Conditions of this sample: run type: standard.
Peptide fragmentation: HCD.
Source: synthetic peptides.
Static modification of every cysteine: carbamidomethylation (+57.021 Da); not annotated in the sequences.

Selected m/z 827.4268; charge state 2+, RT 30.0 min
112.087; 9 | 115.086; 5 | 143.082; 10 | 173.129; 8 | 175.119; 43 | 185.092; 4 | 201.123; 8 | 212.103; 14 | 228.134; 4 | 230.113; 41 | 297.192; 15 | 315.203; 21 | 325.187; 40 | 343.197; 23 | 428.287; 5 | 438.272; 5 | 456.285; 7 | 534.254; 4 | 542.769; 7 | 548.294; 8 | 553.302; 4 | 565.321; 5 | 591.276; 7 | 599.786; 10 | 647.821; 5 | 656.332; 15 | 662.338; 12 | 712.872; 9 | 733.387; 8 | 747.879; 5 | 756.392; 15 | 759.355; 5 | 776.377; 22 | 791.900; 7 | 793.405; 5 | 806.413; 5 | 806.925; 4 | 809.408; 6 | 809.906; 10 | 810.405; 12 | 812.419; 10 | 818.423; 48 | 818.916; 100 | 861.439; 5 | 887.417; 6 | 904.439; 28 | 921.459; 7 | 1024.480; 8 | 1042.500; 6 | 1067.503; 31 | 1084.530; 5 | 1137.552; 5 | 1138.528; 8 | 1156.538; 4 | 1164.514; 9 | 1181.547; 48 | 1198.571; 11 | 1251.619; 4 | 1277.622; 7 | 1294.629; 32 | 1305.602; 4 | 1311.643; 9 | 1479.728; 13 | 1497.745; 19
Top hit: AASILNYQNNSFRR (firm, 99%)
Modifications: none; Share of listed intensity explained: 83%
Peak identities: 818.916 precursor-NH3^2 | 1181.547 y9-NH3 | 818.423 precursor-H2O^2 | 175.119 y1 | 230.113 b3 | 325.187 b4-H2O | 1294.629 y10-NH3 | 1067.503 y8-NH3 | 904.439 y7-NH3 | 343.197 b4 | 776.377 y6-NH3 | 315.203 a4 | 656.332 y10^2 | 756.392 y12^2 | 212.103 b3-H2O | 1479.728 b13 | 662.338 y5-NH3 | 1198.571 y9 | 143.082 b2 | 599.786 y9^2 | 712.872 y11^2 | 1311.643 y10 | 112.087 immonium R-NH3 | 173.129 int(SI-CO) | 548.294 y4-NH3 | 733.387 b7 | 201.123 int(SI) | 791.900 y13^2 | 542.769 y8^2 | 921.459 y7 | 456.285 b5 | 591.276 y9-NH3^2 | 428.287 a5 | 565.321 y4 | 647.821 y10-NH3^2 | 793.405 y6 | 438.272 b5-H2O | 1084.530 y8 | 115.086 a2 | 861.439 b8 | 747.879 y12-NH3^2 | 228.134 int(LN) | 553.302 b6-NH3 | 534.254 y8-NH3^2